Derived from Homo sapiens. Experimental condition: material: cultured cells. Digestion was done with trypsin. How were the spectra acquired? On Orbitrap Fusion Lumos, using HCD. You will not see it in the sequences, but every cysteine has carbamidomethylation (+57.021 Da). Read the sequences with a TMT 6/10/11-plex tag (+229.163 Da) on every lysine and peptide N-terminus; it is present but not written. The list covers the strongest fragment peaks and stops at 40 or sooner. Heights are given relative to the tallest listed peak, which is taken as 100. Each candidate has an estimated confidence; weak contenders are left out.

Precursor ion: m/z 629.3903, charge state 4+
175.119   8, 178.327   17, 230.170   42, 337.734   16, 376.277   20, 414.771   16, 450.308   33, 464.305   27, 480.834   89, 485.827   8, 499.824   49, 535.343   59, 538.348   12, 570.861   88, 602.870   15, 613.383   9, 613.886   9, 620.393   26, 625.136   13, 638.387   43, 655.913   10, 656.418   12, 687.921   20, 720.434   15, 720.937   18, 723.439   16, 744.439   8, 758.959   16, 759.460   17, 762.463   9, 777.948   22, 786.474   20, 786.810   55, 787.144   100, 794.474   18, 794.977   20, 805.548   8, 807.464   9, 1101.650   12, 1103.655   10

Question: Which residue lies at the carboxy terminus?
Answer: Lysine, symbol K.

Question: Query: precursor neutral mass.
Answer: In daltons, 2513.532, from (m/z − 1.00728) × 4.

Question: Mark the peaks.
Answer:
376.277 y1 +K
480.834 y5 2+
538.348 y6 2+ +D
602.870 y7 2+ +E
638.387 y8 2+ +A
687.921 y9 2+ +V
723.439 y10 2+ +A
758.959 y11 2+ +A
794.474 y12 2+ +A
337.734 b2 2+ +KS
414.771 b4 2+ +PG
464.305 b5 2+ +V
499.824 b6 2+ +A
535.343 b7 2+ +A
570.861 b8 2+ +A
620.393 b9 2+ +V
655.913 b10 2+ +A
720.434 b11 2+ +E
777.948 b12 2+ +D
625.136 prec-NH3 4+
230.170 cleaved tag
656.418 b10 2+ isotope
720.937 b11 2+ isotope
759.460 y11 2+ isotope
794.977 y12 2+ isotope

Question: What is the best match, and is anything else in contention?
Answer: KSPGVAAAVAEDGGLKK
Match confidence: high

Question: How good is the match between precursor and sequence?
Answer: The m/z should be 629.3911 in theory, so the error is -1.3 ppm.

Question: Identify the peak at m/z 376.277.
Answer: m/z: 376.277 | Ion: y1 | Description: the last residue (K), charge 1+

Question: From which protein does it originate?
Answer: DCN1-like protein 5 (DCUN1D5, Q9BTE7), residues 8 to 24.